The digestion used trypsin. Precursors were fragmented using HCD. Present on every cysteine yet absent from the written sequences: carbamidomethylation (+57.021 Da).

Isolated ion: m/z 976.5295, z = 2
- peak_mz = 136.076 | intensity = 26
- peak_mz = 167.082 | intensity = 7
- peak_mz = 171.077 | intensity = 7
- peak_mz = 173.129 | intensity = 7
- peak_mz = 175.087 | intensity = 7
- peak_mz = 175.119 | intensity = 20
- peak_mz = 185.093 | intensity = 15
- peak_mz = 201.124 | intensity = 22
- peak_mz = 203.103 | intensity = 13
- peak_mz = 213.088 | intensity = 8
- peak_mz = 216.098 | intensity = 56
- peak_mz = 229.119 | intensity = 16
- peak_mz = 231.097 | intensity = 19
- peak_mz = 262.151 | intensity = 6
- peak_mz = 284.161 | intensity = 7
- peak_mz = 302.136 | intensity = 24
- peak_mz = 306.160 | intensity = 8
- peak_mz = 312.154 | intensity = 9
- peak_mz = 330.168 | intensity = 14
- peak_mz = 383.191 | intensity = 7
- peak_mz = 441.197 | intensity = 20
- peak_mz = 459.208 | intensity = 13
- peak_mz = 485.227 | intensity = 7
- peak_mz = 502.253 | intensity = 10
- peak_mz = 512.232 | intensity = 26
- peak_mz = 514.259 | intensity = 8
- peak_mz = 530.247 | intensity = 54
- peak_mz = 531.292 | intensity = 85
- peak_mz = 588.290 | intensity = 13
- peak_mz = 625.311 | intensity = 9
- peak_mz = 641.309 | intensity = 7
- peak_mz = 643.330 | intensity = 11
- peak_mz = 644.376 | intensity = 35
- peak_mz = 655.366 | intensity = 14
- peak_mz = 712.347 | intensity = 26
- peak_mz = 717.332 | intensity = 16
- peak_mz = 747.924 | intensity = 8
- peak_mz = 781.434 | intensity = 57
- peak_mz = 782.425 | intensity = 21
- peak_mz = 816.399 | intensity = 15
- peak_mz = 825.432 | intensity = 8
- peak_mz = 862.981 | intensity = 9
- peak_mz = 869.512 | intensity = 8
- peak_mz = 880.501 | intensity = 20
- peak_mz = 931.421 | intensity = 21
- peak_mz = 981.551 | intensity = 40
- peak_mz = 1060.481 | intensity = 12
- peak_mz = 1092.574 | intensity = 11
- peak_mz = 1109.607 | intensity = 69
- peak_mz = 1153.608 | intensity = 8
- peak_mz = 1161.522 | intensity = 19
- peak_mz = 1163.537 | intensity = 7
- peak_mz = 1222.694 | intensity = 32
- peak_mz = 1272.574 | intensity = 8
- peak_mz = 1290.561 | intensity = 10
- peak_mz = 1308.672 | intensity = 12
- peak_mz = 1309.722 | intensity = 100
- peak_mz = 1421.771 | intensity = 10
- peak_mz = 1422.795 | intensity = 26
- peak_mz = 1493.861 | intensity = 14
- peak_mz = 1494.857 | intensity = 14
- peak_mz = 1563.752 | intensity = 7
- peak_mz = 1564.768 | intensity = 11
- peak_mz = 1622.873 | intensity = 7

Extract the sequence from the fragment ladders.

In neutral form, the 2+ precursor at m/z 976.5295 has a mass of 1951.044 Da.

Start at 19.018 (water plus a proton) and follow the y series from the C-terminus:
y1 175.119: +156.101 = R
y2 262.151: +87.032 = S
y? 531.292: +269.141 = a stretch of undetermined residues
y? 644.376: +113.084 = L/I
y? 781.434: +137.058 = H
y? 880.501: +99.067 = V
y? 981.551: +101.050 = T
y? 1109.607: +128.056 = Q
y? 1222.694: +113.087 = L/I
y? 1309.722: +87.028 = S
y? 1422.795: +113.073 = L/I
y? 1622.873: +200.078 = perhaps A + E (order unknown)
From the final y ion to the full peptide (MH+): 329.18 = a stretch of undetermined residues

b ladder as read from the N-terminus, with a proton (1.007) as the base:
b2 229.119: +228.112 = perhaps D + L/I, or E + V, or M + P (order unknown)
b3 330.168: +101.049 = T
b4 459.208: +129.040 = E
b5 530.247: +71.039 = A
b6 643.330: +113.083 = L/I
b? 1308.672: +665.342 = a stretch of undetermined residues
b? 1421.771: +113.099 = L/I

Together the steps give {228.112}TEALSLQTVHL{269.141}SR, with each open stretch written as its mass. I and L are not distinguished.

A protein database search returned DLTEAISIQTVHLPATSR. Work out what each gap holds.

DL weighs 228.111, for the gap of 228.112.
PAT weighs 269.138, for the gap of 269.141.
Total: 1951.037 Da calculated, 1951.044 Da from the precursor.

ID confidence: high
Matched peaks:
m/z 175.119: y1
m/z 262.151: y2
m/z 531.292: y5
m/z 644.376: y6
m/z 781.434: y7
m/z 880.501: y8
m/z 981.551: y9
m/z 1109.607: y10
m/z 1222.694: y11
m/z 1309.722: y12
m/z 655.366: y12++
m/z 1422.795: y13
m/z 1493.861: y14
m/z 1622.873: y15
m/z 229.119: b2
m/z 330.168: b3
m/z 459.208: b4
m/z 530.247: b5
m/z 643.330: b6
m/z 1308.672: b12
m/z 1421.771: b13
m/z 514.259: y5-NH3
m/z 1092.574: y10-NH3
m/z 312.154: b3-H2O
m/z 441.197: b4-H2O
m/z 512.232: b5-H2O
m/z 712.347: b7-H2O
m/z 825.432: b8-H2O
m/z 1153.608: b11-H2O
m/z 201.124: a2
m/z 502.253: a5
m/z 203.103: internal-TE-CO
m/z 213.088: internal-TE-H2O
m/z 231.097: internal-TE
m/z 302.136: internal-TEA
m/z 1494.857: y14 iso1